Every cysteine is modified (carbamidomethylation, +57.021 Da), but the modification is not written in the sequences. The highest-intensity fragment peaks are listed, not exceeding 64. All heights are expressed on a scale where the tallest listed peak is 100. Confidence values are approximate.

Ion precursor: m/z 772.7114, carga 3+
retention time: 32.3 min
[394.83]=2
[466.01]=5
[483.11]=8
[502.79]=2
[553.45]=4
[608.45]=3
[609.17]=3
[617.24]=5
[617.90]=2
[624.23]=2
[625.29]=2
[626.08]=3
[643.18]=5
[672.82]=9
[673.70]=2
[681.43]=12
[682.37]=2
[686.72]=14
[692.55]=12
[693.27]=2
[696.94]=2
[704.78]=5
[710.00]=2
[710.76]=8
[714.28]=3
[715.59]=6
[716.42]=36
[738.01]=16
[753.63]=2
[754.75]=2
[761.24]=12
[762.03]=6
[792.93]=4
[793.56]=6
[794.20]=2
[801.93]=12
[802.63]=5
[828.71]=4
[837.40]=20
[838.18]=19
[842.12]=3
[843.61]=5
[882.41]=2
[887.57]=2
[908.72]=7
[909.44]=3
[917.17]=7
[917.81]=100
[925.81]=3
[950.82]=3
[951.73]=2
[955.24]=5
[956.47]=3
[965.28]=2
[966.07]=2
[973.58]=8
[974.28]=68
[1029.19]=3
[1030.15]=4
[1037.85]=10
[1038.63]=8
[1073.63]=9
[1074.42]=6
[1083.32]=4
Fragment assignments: y6 (624.23) | y11++ (617.24) | y12++ (681.43) | y13++ (738.01) | y14++ (801.93) | y15++ (837.40) | y16++ (917.81) | y17++ (974.28) | y18++ (1037.85) | y18+++ (692.55) | y19++ (1073.63) | b6 (643.18) | b7 (714.28) | y19+++ or b13-H2O++ (716.42)
Possible identities:
  GLAQLCAQIQQTHQDASGSFR 0.99
Mods: only the fixed ones; Formula: C96H154N32O33S; Backbone bonds with an ion: 10 of 20; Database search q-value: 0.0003; Protein match: RNA polymerase sigma factor SigA (sigA, B2UM02); Protein positions: 322-342; Taxon: Akkermansia muciniphila

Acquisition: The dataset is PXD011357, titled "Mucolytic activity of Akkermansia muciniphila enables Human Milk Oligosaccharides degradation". Sample organism: Akkermansia muciniphila ATCC BAA-835. Sample conditions: strain: Muc T (ATCC BAA-835); material: cells; genotype: wild type; medium: basal medium with 0.5% purified mucin; time: 15 h. Protease used: trypsin. Note that the data were acquired on LTQ Orbitrap with CID fragmentation. Fragments were measured at unit resolution, so match them within 0.5 m/z.